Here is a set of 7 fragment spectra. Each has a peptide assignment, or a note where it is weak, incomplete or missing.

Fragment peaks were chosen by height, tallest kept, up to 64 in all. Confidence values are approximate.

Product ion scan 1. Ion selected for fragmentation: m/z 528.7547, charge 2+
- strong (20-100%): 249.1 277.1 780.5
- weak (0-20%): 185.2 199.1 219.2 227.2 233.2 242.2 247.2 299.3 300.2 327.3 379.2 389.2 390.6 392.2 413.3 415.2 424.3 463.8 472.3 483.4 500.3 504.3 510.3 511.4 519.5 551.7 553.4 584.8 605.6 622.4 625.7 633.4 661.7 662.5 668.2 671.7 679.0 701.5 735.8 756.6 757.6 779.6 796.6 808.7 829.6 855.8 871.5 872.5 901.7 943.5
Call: LYFEDFGR(+10)
Conf.: almost certain
Peak labels: 780.5 y_6, 249.1 a_2, 277.1 b_2, 633.4 y_5, 519.5 prec-H2O++, 504.3 y_4, 943.5 y_7, 424.3 b_3, 389.2 y_3, 668.2 b_5, 553.4 b_4, 472.3 y_7++

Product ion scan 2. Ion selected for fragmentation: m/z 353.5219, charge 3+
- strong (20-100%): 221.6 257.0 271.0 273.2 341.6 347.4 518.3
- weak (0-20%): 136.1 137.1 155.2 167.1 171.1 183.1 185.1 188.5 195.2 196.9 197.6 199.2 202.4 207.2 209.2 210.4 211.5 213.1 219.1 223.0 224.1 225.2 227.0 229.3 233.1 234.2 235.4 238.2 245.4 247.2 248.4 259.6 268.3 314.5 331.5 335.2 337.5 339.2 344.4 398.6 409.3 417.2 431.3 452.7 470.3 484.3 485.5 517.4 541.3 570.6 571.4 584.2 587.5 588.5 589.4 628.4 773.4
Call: SK(+8)DMASYLK(+8)
Conf.: almost certain
Peak labels: 347.4 prec-H2O+++, 518.3 y_4, 271.0 b_5++, 259.6 y_4++, 571.4 y_5-H2O, 431.3 y_3, 314.5 b_6++, 470.3 b_4, 339.2 b_3, 541.3 b_5, 268.3 y_2, 589.4 y_5, 452.7 b_8++, 409.3 y_7-H2O++, 224.1 b_2, 137.1 y_1-H2O, 773.4 b_7-H2O, 155.2 y_1, 628.4 b_6

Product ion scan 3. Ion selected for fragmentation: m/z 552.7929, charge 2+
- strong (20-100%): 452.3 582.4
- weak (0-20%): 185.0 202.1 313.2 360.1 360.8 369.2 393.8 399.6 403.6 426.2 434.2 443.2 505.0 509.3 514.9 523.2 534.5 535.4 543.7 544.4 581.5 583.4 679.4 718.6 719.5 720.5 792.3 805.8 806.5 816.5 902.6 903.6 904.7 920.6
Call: SNPSHGVIQR(+10)
Conf.: almost certain
Peak labels: 452.3 y_8++, 582.4 y_5, 543.7 prec-H2O++, 719.5 y_6, 903.6 y_8, 360.1 y_6++, 509.3 y_9++, 443.2 y_8-H2O++, 505.0 b_5-H2O, 806.5 y_7, 426.2 y_3, 523.2 b_5, 202.1 b_2, 679.4 b_7, 792.3 b_8, 904.7 y_8 M+1, 403.6 y_7++, 720.5 y_6 M+1, 313.2 y_2, 583.4 y_5 M+1

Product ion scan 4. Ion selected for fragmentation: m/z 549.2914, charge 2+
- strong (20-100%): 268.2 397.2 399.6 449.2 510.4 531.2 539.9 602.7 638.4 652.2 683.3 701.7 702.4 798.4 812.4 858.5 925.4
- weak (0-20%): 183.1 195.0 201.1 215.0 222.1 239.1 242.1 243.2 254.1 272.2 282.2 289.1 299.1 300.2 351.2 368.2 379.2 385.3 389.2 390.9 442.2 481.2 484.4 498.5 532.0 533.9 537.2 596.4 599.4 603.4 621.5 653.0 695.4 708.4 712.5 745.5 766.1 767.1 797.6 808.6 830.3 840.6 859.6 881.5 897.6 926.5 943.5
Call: EAVC(cam)QLEIK(+8)
Conf.: almost certain
Peak labels: 539.9 prec-H2O++, 798.4 y_6, 449.2 y_7++, 638.4 y_5, 399.6 y_6++, 812.4 b_7-H2O, 683.3 b_6-H2O, 925.4 b_8-H2O, 397.2 y_3, 510.4 y_4, 268.2 y_2, 897.6 y_7, 442.2 b_4-H2O, 282.2 b_3-H2O, 272.2 a_3, 379.2 y_3-H2O, 943.5 b_8, 390.9 y_6-H2O++, 830.3 b_7, 621.5 y_5-NH3, 201.1 b_2, 183.1 b_2-H2O, 300.2 b_3

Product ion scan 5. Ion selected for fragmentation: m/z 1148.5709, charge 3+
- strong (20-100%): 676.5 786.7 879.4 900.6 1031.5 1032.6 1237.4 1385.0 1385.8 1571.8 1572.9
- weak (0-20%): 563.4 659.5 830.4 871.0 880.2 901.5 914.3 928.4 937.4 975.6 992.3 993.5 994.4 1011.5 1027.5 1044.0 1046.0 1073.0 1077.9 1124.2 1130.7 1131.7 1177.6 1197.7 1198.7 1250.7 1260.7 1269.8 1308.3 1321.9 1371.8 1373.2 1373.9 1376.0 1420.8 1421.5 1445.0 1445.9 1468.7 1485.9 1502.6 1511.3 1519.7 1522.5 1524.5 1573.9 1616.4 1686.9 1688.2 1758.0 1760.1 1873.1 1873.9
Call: IK(+8)NQLAPGTEGGFTTYWPTNEVMPIFDAAMK(+8)
Conf.: highly likely
Peak labels: 1385.0 y_25++, 1571.8 y_14, 1572.9 y_14 M+1, 900.6 y_8, 879.4 y_15++, 676.5 b_6, 1031.5 y_9, 786.7 y_14++, 1032.6 y_9 M+1, 901.5 y_8 M+1, 1130.7 y_10, 937.4 b_17++, 1011.5 y_17++, 1131.7 y_10 M+1, 1373.9 y_12, 659.5 b_6-NH3, 1873.1 b_17, 1321.9 b_13, 1758.0 y_15, 830.4 b_8, 1686.9 b_16

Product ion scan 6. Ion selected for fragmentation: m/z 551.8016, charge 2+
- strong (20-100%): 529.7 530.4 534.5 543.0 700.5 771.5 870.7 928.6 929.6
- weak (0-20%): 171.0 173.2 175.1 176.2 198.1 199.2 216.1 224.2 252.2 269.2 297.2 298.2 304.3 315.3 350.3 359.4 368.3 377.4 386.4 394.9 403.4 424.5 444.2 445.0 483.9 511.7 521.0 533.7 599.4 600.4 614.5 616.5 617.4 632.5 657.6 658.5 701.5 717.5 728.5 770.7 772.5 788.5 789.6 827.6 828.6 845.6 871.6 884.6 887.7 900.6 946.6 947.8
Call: (cam)-GTVATGRVER
Conf.: more likely than not
Peak labels: 543.0 prec-H2O++, 928.6 b_9, 771.5 y_7-NH3 or a_8, 700.5 b_7, 929.6 b_9 M+1, 297.2 b_3-H2O, 599.4 y_5-NH3, 198.1 b_2-H2O, 175.1 y_1, 701.5 b_7 M+1, 444.2 y_8++, 788.5 y_7, 900.6 a_9, 394.9 y_7++, 403.4 y_3, 216.1 b_2, 789.6 y_7 M+1, 717.5 y_6, 616.5 y_5, 600.4 y_5-NH3 M+1, 315.3 b_3, 887.7 y_8, 359.4 y_6++, 617.4 y_5 M+1, 368.3 b_4-H2O, 304.3 y_2

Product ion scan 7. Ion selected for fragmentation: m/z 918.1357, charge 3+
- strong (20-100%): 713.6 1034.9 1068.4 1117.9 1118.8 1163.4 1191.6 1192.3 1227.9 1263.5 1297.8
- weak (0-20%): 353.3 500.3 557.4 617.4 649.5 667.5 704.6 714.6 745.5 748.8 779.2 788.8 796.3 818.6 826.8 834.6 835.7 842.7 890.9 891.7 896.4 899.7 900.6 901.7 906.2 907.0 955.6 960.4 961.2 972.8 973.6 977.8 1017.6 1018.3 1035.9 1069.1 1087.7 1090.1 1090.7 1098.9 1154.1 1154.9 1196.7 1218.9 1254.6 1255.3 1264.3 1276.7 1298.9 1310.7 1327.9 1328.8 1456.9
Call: (cam)-GLAEEQNGVQLMKPIDNLDNLLDR
Conf.: more likely than not
Peak labels: 1263.5 y_22++, 1227.9 y_21++, 713.6 y_12++, 1034.9 y_18++, 1163.4 y_20++, 1297.8 y_11, 835.7 y_14++, 1098.9 y_19++, 899.7 y_15++, 977.8 y_17++, 1090.1 y_19-NH3++ or y_19-H2O++, 779.2 y_13++, 842.7 y_22+++, 649.5 y_11++, 1298.9 y_11 M+1, 1087.7 y_9, 1196.7 b_11, 745.5 y_6

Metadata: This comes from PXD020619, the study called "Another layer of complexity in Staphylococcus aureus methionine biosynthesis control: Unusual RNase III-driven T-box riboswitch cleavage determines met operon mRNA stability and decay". Source organism: Staphylococcus aureus subsp. aureus str. Newman. The protease here was trypsin. Fragment masses are of low resolution, good to about 0.5 m/z.